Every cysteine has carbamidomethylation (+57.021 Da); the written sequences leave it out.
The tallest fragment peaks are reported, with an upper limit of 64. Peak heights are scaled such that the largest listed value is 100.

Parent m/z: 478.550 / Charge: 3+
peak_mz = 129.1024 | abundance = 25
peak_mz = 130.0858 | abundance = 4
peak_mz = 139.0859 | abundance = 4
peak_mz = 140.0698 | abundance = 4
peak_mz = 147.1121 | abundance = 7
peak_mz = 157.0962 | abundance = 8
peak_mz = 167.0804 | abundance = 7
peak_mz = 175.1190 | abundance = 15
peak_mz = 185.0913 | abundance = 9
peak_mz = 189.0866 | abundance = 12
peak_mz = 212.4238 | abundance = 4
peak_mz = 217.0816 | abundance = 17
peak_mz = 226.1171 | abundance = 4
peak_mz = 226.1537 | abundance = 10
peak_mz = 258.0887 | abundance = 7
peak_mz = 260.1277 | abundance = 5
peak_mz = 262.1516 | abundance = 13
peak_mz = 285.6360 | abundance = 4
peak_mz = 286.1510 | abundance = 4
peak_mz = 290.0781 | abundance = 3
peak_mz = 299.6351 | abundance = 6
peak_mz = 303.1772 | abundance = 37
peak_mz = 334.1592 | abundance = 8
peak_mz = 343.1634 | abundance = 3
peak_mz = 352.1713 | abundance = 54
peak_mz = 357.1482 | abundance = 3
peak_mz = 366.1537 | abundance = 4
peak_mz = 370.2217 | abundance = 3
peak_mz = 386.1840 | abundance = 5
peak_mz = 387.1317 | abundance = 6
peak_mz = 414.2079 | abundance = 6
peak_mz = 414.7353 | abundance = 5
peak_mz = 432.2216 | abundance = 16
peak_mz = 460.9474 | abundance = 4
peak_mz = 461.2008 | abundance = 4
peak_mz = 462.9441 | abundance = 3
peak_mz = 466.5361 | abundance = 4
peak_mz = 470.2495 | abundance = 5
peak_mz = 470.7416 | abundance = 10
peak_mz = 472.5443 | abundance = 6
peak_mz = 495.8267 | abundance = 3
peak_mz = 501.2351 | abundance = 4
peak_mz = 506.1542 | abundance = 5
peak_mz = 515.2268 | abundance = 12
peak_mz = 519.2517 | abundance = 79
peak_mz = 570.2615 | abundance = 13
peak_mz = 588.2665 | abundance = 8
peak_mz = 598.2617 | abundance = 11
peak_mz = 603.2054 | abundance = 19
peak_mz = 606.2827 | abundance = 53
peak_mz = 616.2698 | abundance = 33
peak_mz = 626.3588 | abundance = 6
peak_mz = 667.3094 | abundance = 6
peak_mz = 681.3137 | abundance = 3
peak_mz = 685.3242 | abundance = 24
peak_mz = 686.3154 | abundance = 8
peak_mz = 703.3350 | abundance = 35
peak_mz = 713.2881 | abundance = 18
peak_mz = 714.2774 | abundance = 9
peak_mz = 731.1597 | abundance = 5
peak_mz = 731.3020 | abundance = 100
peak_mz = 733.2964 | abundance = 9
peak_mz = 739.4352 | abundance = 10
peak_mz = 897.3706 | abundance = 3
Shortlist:
1) KPCETDPSSEQR - 99%
Mods: only the fixed ones
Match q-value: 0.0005
Residues the ladder does not order: K1-P2
Assignments:
y1: 175.12
y2: 303.18
y3: 432.22
y4: 519.25
y4 2+: 260.13
y5: 606.28
y6: 703.34
y6 2+: 352.17
b2: 226.15
b3: 386.18
b4: 515.23
b5: 616.27
b6: 731.30
b6 2+: 366.15
y2-NH3: 286.15
y3-H2O: 414.21
y4-H2O: 501.24
y5-H2O: 588.27
y6-H2O: 685.32
y6-NH3: 686.32
y6-H2O 2+: 343.16
b5-H2O: 598.26
b5-H2O 2+: 299.64
b6-H2O: 713.29
b6-NH3: 714.28
b6-H2O 2+: 357.15
b8-H2O: 897.37
precursor-H2O 3+: 472.54
internal-PS-CO: 157.10
internal-PS-H2O: 167.08
internal-PS: 185.09
internal-TD-CO: 189.09
internal-TD: 217.08
internal-PC: 258.09
internal-CE: 290.08
internal-PCE: 387.13
internal-CETD: 506.15
internal-PCETD: 603.21

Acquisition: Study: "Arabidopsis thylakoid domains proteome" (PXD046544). The analysed material came from Arabidopsis thaliana. The sample: strain: Col-0; genotype: wild type; material: thylakoid grana fraction. Digestion enzyme: trypsin. Instrument and fragmentation method: Q Exactive, HCD.